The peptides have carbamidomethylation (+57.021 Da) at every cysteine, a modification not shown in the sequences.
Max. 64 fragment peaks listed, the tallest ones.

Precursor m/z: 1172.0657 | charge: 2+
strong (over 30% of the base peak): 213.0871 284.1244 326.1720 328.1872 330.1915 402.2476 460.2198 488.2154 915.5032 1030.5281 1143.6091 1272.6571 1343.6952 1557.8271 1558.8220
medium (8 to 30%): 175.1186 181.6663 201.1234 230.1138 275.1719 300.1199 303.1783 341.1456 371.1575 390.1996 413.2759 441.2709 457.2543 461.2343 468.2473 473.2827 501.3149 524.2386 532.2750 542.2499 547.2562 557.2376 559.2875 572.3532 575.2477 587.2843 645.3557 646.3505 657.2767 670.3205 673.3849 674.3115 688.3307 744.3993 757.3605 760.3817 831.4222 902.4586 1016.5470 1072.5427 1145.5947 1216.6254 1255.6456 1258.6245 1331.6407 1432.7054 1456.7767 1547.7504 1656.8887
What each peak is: 275.17 (y3) | 390.20 (y4) | 461.23 (y5) | 468.25 (b5) | 532.28 (y6) | 645.36 (y7) | 760.38 (y8) | 831.42 (y9) | 902.46 (y10)
Interpretation: AAPDLTDDLTDAELAADLAADAGK
P(correct): 0.90
Modified residues: none
Molecular formula: C98H159N25O41
Error: +1.8 ppm
Matched intensity: 11%

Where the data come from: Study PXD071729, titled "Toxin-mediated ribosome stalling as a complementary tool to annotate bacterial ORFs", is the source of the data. Derived from Mycobacterium tuberculosis H37Rv. Enzymatic digestion was performed using trypsin. Spectra were acquired on Orbitrap Eclipse.